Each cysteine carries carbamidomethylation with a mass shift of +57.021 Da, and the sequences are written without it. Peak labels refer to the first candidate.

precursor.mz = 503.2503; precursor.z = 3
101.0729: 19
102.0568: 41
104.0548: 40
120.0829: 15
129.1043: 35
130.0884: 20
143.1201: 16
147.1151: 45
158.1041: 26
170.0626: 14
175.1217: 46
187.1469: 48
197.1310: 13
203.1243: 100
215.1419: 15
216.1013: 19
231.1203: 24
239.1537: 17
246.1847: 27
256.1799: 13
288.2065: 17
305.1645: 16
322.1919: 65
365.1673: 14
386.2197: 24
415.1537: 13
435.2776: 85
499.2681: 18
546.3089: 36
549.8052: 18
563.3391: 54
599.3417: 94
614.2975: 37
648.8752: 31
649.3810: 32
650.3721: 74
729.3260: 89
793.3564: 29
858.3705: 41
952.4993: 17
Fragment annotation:
101.0729 Imm-Q
102.0568 Imm-E
120.0829 Imm-F
175.1217 y1
216.1013 int SQ
239.1537 b2-NH3
256.1799 b2
305.1645 y2-NH3
322.1919 y2
365.1673 b6 2+
435.2776 y3
499.2681 b4
546.3089 y4-NH3
563.3391 y4
614.2975 b5
650.3721 y5
729.3260 b6
858.3705 b7
Top hit: VRQDDDESQIFR
Probability: 99%
Not ruled out: none
Mods: none
Precursor mass error: +15.1 ppm
Neutral mass: 1506.729 Da
Residues whose order the peaks leave open: V1-R2, Q3-D4

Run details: Protein digestion was performed with trypsin. Tandem mass spectra were obtained on Q Exactive HF-X by means of HCD fragmentation.